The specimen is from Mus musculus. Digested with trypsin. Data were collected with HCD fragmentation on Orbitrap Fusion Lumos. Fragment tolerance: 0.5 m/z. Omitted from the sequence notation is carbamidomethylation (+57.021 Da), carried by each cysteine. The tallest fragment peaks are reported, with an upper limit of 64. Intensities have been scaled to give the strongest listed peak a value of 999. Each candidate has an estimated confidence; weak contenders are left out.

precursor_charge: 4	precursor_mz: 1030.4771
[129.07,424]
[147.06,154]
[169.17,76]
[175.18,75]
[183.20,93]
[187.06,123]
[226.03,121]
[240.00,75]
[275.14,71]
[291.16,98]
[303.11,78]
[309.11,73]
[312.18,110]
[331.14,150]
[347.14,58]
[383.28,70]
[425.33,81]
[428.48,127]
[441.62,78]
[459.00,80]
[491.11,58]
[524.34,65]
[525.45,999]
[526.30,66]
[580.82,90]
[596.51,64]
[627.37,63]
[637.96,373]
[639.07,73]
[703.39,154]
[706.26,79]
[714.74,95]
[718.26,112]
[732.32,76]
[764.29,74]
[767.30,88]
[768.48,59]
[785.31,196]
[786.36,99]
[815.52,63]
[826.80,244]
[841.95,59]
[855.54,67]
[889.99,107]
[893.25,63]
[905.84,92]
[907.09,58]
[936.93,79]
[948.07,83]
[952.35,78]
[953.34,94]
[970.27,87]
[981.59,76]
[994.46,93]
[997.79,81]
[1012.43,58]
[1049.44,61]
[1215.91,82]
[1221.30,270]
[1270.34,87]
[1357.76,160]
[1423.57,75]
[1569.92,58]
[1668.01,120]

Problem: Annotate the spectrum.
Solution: 525.45 (y9^2) | 637.96 (y11^2) | 1221.30 (y33^3) | 826.80 (y21^3) | 785.31 (b9) | 1357.76 (b26^2) | 703.39 (y12^2) | 331.14 (b4) | 428.48 (y7^2) | 1668.01 (y29^2) | 718.26 (y6) | 312.18 (y2) | 889.99 (b18^2) | 786.36 (b9 13C) | 905.84 (y15^2 or b26^3) | 767.30 (b9-18) | 1270.34 (b36^3) | 970.27 (y25^3 or y16^2) | 997.79 (b20^2) | 425.33 (y3) | 303.11 (a4) | 952.35 (y8) | 981.59 (b11) | 175.18 (y1) | 855.54 (y7) | 524.34 (y4) | 627.37 (b7) | 1049.44 (y9) | 1569.92 (y27^2)

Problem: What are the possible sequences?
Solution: GSGEKPASAPVDDTESLHSQGEEEFEMPQPPHGHVLHR
Estimated probability: 99%

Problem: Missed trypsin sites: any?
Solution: None were missed.

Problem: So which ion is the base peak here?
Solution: m/z 525.45 is due to y9^2, that is, the last 9 residues (PPHGHVLHR), charge 2+.

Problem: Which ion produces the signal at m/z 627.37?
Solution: For m/z 627.37, the assignment is b7: the first 7 residues (GSGEKPA), charge 1+.

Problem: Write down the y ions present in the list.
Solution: y1, y2, y3, y4, y6, y7, y8, y9, y11, y12, y21, y27, y29 and y33.